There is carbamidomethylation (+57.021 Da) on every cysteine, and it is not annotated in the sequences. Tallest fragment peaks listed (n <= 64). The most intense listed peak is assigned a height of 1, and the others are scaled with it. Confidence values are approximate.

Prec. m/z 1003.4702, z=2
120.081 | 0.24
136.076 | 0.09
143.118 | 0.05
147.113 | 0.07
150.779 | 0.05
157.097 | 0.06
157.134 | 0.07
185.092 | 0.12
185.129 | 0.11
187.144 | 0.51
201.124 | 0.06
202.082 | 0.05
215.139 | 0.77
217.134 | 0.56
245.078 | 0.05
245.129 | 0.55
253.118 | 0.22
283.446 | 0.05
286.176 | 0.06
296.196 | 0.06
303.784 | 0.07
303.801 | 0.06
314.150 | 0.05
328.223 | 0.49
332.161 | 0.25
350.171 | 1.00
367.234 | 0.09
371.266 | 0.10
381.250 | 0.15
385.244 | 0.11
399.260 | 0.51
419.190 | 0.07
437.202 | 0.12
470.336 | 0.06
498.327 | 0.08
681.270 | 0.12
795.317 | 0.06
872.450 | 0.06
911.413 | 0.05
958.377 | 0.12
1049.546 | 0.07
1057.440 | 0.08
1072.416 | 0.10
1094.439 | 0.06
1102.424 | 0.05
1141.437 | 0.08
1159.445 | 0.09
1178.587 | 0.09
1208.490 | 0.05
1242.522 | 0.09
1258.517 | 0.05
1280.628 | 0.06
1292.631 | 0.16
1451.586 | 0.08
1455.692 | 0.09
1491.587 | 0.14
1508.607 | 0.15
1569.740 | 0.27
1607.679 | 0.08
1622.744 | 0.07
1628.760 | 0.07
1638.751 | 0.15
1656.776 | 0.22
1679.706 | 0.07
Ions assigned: immonium F (120.08) | immonium Y (136.08) | int VG (157.10) | int LA-CO (157.13) | int SP (185.09) | int LA (185.13) | a(2) (187.14) | int NS (202.08) | b(2) (215.14) | int PF-CO (217.13) | int PF (245.13) | y(2) (253.12) | b(3) (328.22) | y(3)-H2O (332.16) | y(3) (350.17) | a(4) (371.27) | b(4)-H2O (381.25) | b(4) (399.26) | y(4)-H2O (419.19) | y(4) (437.20) | b(5) (498.33) | b(10) (1049.55) | y(9) (1094.44) | b(11) (1178.59) | y(10) (1208.49) | b(12) (1292.63) | y(12) (1451.59) | b(13) (1455.69) | y(13)-NH3 (1491.59) | y(13) (1508.61) | b(14) (1569.74) | y(14) (1607.68) | b(15)-H2O (1638.75) | b(15) (1656.78)
Match: TLLAVGGWNHENYNSPFS (almost certain, 99%)
Modified residues: none; Calculated monoisotopic mass: 2004.9330 Da; Precursor mass error: -3.6 ppm; Share of listed intensity explained: 79%; Bonds covered: 14 of 17; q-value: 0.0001; From protein: Acidic mammalian chitinase-like (LOC116307680, A0A6P8J1N3); Precursor neutral mass: 2004.926 Da; Specificity: one end was not made by the enzyme; Residues whose order the peaks leave open: T1-L2, G7-W8, F17-S18

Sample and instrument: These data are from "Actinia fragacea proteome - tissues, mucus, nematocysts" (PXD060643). Sample from Actinia fragacea. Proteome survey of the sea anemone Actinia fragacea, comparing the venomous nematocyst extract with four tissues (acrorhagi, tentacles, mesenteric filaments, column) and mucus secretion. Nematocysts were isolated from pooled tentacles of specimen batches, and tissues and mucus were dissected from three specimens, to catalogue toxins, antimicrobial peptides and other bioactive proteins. Sample details: extract: SDT buffer protein extract, trypsin digest. The proteins underwent trypsin digestion. Fragment spectra were generated by HCD and measured on Q Exactive HF.